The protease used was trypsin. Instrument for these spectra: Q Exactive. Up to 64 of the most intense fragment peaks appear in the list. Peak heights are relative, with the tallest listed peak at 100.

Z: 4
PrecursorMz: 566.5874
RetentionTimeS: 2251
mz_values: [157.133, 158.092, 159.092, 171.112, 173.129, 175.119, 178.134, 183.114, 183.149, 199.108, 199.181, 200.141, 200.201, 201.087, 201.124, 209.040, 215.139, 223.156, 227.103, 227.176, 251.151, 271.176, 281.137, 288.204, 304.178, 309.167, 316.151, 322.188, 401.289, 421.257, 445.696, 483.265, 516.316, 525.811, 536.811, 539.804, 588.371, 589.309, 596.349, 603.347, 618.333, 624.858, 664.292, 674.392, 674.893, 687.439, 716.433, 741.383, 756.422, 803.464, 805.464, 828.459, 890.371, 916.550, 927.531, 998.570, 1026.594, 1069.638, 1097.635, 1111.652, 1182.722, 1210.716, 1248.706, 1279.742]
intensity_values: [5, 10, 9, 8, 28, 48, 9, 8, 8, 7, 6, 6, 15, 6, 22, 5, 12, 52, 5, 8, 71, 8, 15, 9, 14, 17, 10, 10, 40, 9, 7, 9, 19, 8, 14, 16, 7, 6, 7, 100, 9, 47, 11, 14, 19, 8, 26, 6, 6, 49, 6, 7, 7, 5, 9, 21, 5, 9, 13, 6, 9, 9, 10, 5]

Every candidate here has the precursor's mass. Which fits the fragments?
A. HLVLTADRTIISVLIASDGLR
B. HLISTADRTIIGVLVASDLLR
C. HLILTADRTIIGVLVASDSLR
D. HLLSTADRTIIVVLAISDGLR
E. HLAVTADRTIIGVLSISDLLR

Chosen: E (HLAVTADRTIIGVLSISDLLR).

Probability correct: 99%
Fragment ions: 175.119: y1, 288.204: y2, 401.289: y3, 516.316: y4, 603.347: y5, 716.433: y6, 803.464: y7, 916.550: y8, 251.151: b2, 322.188: b3, 421.257: b4, 483.265: b9²⁺, 539.804: b10²⁺, 596.349: b11²⁺, 1248.706: b12, 624.858: b12²⁺, 674.392: b13²⁺, 158.092: y1-NH3, 271.176: y2-NH3, 304.178: b3-H2O, 223.156: a2, 171.112: int. AV, 173.129: int. VT-CO, 183.114: int. VT-H2O, 199.181: int. II-CO, 201.124: int. VT, 215.139: int. TI, 227.176: int. II, 316.151: int. ISD, 674.893: b13²⁺ iso1